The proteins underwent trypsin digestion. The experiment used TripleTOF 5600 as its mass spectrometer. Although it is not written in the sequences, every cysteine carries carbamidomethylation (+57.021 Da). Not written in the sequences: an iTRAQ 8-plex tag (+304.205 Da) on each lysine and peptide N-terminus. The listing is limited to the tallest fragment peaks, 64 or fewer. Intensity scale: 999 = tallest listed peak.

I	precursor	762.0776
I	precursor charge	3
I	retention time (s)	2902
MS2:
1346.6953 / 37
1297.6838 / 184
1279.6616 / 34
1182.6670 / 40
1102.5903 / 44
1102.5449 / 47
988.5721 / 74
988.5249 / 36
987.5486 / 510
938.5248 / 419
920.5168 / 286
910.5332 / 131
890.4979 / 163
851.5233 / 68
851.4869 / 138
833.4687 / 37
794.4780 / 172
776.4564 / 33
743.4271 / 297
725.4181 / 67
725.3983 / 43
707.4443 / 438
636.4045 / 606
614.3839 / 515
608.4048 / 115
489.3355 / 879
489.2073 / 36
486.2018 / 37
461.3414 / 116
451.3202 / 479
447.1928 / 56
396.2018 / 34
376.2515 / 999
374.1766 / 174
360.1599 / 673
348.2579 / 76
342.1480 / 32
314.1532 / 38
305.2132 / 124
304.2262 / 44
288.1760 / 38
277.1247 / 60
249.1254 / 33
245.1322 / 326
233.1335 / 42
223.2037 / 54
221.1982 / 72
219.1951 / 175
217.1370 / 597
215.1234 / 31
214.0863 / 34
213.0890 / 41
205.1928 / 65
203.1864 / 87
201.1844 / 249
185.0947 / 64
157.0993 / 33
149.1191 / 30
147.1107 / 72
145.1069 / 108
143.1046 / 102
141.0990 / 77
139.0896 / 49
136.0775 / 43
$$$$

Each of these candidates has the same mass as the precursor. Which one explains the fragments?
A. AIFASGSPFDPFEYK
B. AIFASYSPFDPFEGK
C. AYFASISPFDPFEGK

Answer A: AIFASGSPFDPFEYK. Totals of matched b and y ions: 16 for A, 6 for B and 2 for C.

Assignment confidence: 99%
Fragment annotation: 136.0775 [imm Y] | 157.0993 [int. SP-CO] | 185.0947 [int. SP] | 213.0890 [int. DP] | 305.2132 [intact tag] | 348.2579 [a1] | 360.1599 [int. PFD] | 376.2515 [b1] | 447.1928 [int. SPFD] | 451.3202 [y1] | 461.3414 [a2] | 489.3355 [b2] | 608.4048 [a3] | 614.3839 [y2] | 636.4045 [b3] | 707.4443 [b4] | 725.4181 [y3-H2O] | 743.4271 [y3] | 776.4564 [b5-H2O] | 794.4780 [b5] | 851.4869 [b6] | 890.4979 [y4] | 910.5332 [a7] | 920.5168 [b7-H2O] | 938.5248 [b7] | 987.5486 [y5] | 1102.5903 [y6] | 1182.6670 [b9] | 1279.6616 [b10-H2O] | 1297.6838 [b10] | 1346.6953 [y8]